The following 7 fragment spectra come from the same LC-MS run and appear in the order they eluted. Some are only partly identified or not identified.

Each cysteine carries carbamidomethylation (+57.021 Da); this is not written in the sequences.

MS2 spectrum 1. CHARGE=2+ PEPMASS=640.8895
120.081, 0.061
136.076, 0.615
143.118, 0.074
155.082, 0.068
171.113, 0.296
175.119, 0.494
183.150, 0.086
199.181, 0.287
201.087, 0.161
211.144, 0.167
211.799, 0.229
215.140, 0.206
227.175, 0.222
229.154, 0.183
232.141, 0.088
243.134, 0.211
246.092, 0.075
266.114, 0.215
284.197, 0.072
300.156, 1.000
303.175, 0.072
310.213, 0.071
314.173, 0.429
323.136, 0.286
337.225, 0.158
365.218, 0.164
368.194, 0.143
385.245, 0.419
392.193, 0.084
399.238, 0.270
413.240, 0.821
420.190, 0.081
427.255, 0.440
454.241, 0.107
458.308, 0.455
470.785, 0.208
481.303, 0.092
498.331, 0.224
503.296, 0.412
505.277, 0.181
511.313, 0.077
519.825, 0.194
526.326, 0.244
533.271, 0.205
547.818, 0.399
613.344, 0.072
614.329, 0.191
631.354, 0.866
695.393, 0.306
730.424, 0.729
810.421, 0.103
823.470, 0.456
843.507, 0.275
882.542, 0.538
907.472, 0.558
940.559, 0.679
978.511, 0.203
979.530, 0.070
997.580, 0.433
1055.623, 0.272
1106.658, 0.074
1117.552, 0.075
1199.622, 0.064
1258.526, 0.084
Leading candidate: LERPLVDVLAR
How sure: probable
Other possibilities: none
Peak identities: 175.119 is y1+ | 215.140 is a2+ | 243.134 is b2+ | 399.238 is b3+ | 458.308 is y4+ | 511.313 is y9-NH3++ | 519.825 is y9++ | 823.470 is b7+ | 882.542 is y8+ | 1106.658 is b10+
Likely interfering peptide: EGPGPLVQSLAGR [z=2] - 232.141 is y2+ | 503.296 is y5+ | 631.354 is y6+ | 730.424 is y7+ | 843.507 is y8+ | 940.559 is y9+ | 997.580 is y10+

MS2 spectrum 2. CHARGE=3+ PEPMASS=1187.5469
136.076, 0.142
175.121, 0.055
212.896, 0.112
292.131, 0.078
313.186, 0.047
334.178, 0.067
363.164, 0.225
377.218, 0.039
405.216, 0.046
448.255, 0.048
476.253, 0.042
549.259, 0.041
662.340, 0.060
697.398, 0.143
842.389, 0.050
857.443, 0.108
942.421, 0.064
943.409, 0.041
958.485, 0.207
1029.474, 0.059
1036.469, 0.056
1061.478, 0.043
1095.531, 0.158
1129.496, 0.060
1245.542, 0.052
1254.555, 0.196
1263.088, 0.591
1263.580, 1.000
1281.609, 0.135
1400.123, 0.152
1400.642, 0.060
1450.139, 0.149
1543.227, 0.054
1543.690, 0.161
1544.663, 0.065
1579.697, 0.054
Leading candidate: IGYAAWTSADPGLHYNTTMNDWHTCPSAGPIR
How sure: probable
Other possibilities: none
Peak identities: 136.076 is Y immonium | 175.121 is y1+ | 292.131 is internal-GYA | 334.178 is b3+ | 377.218 is a4+ | 405.216 is b4+ | 448.255 is a5+ | 476.253 is b5+ | 662.340 is b6+ | 697.398 is y7+ | 857.443 is y8+ | 958.485 is y9+ | 1036.469 is b10+ | 1095.531 is y10+ | 1129.496 is y19++ | 1254.555 is y22-NH3++ | 1263.088 is y22++ | 1263.580 is y22++ M+1 | 1281.609 is y11+ | 1450.139 is y26++ | 1579.697 is b29-H2O++

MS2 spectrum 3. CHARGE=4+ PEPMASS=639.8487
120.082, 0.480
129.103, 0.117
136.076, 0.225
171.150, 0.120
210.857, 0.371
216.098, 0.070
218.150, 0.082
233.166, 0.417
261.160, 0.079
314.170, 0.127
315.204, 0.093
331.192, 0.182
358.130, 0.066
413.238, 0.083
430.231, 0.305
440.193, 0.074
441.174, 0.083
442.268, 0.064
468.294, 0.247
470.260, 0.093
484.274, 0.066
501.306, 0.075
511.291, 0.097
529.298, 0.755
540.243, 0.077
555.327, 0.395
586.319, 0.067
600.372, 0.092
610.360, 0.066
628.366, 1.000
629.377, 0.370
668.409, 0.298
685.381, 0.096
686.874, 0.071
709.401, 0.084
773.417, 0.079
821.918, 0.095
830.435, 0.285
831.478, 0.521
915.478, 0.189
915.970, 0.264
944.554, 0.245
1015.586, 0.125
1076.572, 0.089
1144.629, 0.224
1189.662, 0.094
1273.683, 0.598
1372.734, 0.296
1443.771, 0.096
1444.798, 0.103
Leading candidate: SKDVVVVGGGNTAVEEALYLSHIAK
How sure: secure
Other possibilities: none
Peak identities: 129.103 is y1-H2O+ | 136.076 is Y immonium | 216.098 is internal-NT | 218.150 is y2+ | 314.170 is internal-DVV | 413.238 is internal-DVVV | 430.231 is b4+ | 442.268 is internal-KDVV | 468.294 is y4+ | 501.306 is a5+ | 511.291 is b5-H2O+ | 529.298 is b5+ | 555.327 is y5+ | 600.372 is a6+ | 610.360 is b6-H2O+ | 628.366 is b6+ | 668.409 is y6+ | 686.874 is y12++ | 831.478 is y7+ | 915.478 is y18++ | 944.554 is y8+ | 1015.586 is y9+ | 1144.629 is y10+ | 1273.683 is y11+ | 1372.734 is y12+ | 1443.771 is y13+

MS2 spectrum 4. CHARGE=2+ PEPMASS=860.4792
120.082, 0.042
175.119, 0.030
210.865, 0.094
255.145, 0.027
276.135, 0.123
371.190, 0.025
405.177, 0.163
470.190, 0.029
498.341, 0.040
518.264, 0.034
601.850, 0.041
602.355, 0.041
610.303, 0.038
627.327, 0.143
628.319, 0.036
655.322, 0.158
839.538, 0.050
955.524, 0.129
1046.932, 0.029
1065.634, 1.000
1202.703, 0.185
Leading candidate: FQELHPELVELLPR
How sure: secure
Other possibilities: none
Peak identities: 120.082 is F immonium | 175.119 is y1+ | 255.145 is y2-NH3+ | 276.135 is b2+ | 405.177 is b3+ | 498.341 is y4+ | 518.264 is b4+ | 601.850 is y10++ | 602.355 is y10++ M+1 | 627.327 is a5+ | 655.322 is b5+ | 839.538 is y7+ | 1065.634 is y9+ | 1202.703 is y10+

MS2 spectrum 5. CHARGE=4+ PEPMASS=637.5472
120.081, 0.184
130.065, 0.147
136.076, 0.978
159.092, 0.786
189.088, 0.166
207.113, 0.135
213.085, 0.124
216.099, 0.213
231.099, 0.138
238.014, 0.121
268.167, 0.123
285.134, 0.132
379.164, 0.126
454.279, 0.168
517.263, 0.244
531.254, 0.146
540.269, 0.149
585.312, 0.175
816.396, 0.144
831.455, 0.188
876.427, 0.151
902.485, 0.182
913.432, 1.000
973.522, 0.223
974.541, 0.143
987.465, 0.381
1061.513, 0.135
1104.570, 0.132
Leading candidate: EEVSEPGLHFHWWPFETYEK
How sure: uncertain
Other possibilities: none
Peak identities: 120.081 is F immonium | 136.076 is Y immonium | 159.092 is W immonium | 231.099 is a2+ | 268.167 is internal-PGL | 285.134 is internal-HF | 540.269 is y4+ | 913.432 is y7+ | 987.465 is y15++

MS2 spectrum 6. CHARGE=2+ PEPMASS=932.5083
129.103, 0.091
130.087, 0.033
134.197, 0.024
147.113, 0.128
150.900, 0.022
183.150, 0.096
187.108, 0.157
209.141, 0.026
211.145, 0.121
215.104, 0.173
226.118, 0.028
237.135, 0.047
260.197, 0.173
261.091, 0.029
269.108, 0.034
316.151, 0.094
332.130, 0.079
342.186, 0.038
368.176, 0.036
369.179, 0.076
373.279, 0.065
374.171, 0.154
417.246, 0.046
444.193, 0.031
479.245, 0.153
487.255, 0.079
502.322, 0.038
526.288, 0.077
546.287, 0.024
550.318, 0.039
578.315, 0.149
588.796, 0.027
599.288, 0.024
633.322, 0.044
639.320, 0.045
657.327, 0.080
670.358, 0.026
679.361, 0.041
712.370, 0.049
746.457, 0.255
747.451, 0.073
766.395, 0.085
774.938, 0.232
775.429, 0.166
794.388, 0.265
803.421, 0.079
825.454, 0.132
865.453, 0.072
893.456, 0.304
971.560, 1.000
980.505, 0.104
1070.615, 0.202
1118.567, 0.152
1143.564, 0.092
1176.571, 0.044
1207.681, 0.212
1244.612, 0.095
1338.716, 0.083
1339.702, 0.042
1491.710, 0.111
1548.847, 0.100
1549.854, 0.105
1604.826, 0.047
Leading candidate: DVTPLMHVPQPFEILK
How sure: secure
Other possibilities: none
Peak identities: 129.103 is y1-H2O+ | 130.087 is y1-NH3+ | 147.113 is y1+ | 183.150 is internal-PL-CO | 187.108 is a2+ | 209.141 is internal-HV-CO | 211.145 is internal-PL | 215.104 is b2+ | 226.118 is internal-PQ | 237.135 is internal-HV | 260.197 is y2+ | 269.108 is internal-MH | 316.151 is b3+ | 342.186 is internal-PLM | 368.176 is internal-MHV | 373.279 is y3+ | 374.171 is internal-PFE | 479.245 is internal-PLMH | 487.255 is internal-PFEI | 502.322 is y4+ | 526.288 is b5+ | 578.315 is internal-PLMHV | 639.320 is b6-H2O+ | 657.327 is b6+ | 712.370 is internal-PQPFEI | 746.457 is y6+ | 766.395 is a7+ | 774.938 is y13++ | 794.388 is b7+ | 825.454 is y14++ | 893.456 is b8+ | 971.560 is y8+ | 1070.615 is y9+ | 1118.567 is b10+ | 1207.681 is y10+ | 1338.716 is y11+ | 1491.710 is b13+ | 1548.847 is y13+ | 1549.854 is y13+ M+1 | 1604.826 is b14+

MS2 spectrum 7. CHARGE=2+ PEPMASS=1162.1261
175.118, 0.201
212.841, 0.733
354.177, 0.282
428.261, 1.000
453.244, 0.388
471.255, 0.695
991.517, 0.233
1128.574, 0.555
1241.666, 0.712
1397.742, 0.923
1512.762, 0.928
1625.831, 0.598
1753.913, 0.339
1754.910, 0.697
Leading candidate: GAAVTAVQIDGVLHEFSSIPGVR
How sure: probable
Other possibilities: none
Peak identities: 175.118 is y1+ | 428.261 is y4+ | 453.244 is b6-H2O+ | 471.255 is b6+ | 991.517 is y9+ | 1128.574 is y10+ | 1241.666 is y11+ | 1397.742 is y13+ | 1512.762 is y14+ | 1753.913 is y16+ | 1754.910 is y16+ M+1

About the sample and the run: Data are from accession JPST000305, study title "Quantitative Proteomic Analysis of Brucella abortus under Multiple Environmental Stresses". Source organism: Brucella abortus. Protease used: trypsin. Source instrument: Q Exactive.